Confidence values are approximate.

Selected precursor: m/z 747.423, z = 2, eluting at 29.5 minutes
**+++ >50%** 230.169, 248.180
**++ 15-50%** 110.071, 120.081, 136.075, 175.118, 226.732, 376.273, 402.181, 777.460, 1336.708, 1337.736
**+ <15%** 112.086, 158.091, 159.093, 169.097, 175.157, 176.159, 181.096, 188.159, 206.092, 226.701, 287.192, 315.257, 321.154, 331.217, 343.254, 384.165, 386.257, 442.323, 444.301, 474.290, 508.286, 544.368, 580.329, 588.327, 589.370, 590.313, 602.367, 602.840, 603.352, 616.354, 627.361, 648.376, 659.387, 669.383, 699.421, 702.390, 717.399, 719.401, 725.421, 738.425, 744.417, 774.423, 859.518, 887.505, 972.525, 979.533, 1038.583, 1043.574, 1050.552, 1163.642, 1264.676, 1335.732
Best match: [TMT6plex]-TIASDGIVGLYR (99%)
Mods: a TMT 6/10/11-plex tag on the N-terminus | Intensity explained: 39% | Bond coverage: 10 of 11 | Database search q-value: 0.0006 | Organism: Arabidopsis thaliana | Order not fixed by the main ion series: L10-Y11
Explained peaks:
y1: 175.118
y4: 508.286
y7: 777.460
y9: 979.533
y10: 1050.552
y11: 1163.642
b1: 331.217
b2: 444.301
b4: 602.367
b5: 717.399
b6: 774.423
b7: 887.505
b9: 1043.574
y1-NH3: 158.091
y2-NH3: 321.154
a7: 859.518
parent-H2O++: 738.425
immonium R-NH3: 112.086
immonium Y: 136.075
whole tag: 230.169

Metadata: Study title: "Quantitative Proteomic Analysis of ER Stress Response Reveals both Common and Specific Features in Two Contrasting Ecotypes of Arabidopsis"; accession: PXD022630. Species of origin: Arabidopsis thaliana. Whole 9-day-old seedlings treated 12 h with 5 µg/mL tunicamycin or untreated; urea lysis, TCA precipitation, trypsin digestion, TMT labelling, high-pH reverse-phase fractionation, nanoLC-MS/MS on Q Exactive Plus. Conditions of this sample: material: whole seedlings. The proteins were cleaved with trypsin. Fragmentation by HCD.